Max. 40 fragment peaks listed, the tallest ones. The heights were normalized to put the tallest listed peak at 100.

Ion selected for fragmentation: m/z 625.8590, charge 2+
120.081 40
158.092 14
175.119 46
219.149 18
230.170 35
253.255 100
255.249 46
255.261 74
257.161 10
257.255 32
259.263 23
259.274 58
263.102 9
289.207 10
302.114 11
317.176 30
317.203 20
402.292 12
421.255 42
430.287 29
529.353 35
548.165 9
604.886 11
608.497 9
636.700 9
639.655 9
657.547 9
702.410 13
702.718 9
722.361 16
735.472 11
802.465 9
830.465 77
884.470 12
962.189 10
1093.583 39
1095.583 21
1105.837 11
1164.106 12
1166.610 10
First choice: [TMT6plex]-SLVWDFVR, probability 0.95
Modified residues: a TMT 6/10/11-plex tag on the N-terminus; Elemental formula: C57[13C]4H92N13[15N]O14; Precursor error: +1.0 ppm; Explained intensity: 39%; Bond coverage: 5 of 7; From protein: Aminopeptidase (MGAL_10B092216A, A0A8B6HNS1); Position in protein: 857-864; Organism: Mytilus galloprovincialis; Measured neutral mass: 1249.703 Da; Residues whose order the peaks leave open: W4-D5, F6-V7
Fragment annotation: 120.081 [immonium F] | 158.092 [y(1)-17] | 175.119 [y(1)] | 230.170 [whole tag] | 257.161 [y(2)-17] | 289.207 [a(1)] | 317.203 [b(1)] | 402.292 [a(2)] | 421.255 [y(3)] | 430.287 [b(2)] | 529.353 [b(3)] | 722.361 [y(5)] | 802.465 [a(5)] | 830.465 [b(5)]

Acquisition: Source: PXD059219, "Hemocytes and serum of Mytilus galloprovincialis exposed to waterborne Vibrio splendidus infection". The sample derives from Mytilus galloprovincialis. Mediterranean mussels were challenged with waterborne Vibrio splendidus for 24 hours and hemolymph proteomes were compared with unchallenged controls. Hemocytes and serum were analysed separately, each as a TMT 10-plex of 5 control and 5 infected pools, fractionated into 8 high-pH fractions. Sample details: run type: fraction series; material: hemocytes; tmt mix: 5 control and 5 Vibrio splendidus infected pools; fraction: high pH fraction 8. Cleaved with trypsin. Run on LTQ Orbitrap Elite.